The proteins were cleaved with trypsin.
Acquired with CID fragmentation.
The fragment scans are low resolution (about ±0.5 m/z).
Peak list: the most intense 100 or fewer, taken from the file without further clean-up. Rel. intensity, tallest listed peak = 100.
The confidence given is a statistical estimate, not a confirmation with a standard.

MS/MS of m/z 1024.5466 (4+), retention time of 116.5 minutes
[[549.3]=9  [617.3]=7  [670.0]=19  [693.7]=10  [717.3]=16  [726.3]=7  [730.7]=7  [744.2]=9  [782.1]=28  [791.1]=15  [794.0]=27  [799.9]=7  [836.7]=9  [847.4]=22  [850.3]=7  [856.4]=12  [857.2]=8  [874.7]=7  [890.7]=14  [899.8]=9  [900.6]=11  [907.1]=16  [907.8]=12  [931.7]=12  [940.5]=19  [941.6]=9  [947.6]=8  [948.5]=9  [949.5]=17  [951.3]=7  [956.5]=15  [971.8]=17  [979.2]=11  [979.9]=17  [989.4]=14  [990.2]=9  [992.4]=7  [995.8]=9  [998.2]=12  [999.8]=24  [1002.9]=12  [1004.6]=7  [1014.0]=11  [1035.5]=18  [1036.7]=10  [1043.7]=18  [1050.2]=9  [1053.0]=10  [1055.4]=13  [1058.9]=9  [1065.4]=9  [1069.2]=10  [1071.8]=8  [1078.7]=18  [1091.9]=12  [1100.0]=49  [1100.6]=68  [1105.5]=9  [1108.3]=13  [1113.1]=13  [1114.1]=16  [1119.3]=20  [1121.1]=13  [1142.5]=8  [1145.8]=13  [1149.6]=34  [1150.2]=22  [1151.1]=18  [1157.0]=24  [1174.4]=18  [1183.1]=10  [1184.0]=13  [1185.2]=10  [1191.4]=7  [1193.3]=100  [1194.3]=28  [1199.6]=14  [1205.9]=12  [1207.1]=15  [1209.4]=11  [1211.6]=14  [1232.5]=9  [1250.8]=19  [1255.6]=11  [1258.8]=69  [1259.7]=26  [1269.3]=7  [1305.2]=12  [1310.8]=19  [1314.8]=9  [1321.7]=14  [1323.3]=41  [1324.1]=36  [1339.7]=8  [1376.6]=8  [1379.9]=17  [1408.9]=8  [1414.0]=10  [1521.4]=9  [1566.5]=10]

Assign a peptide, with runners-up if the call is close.
(pyro)-QFAPIHAEAPEFIEM(ox)SVEQEILVTGIKVVDLLAPYAK
Conf.: confident
Other candidates: n/a

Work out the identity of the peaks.
- 549.3: y5+
- 948.5: b9+
- 971.8: y18++
- 989.4: y9+
- 1004.6: b18-H2O++
- 1035.5: y19++
- 1100.6: y20++
- 1149.6: y21++
- 1174.4: b11+
- 1193.3: y22++
- 1321.7: b12+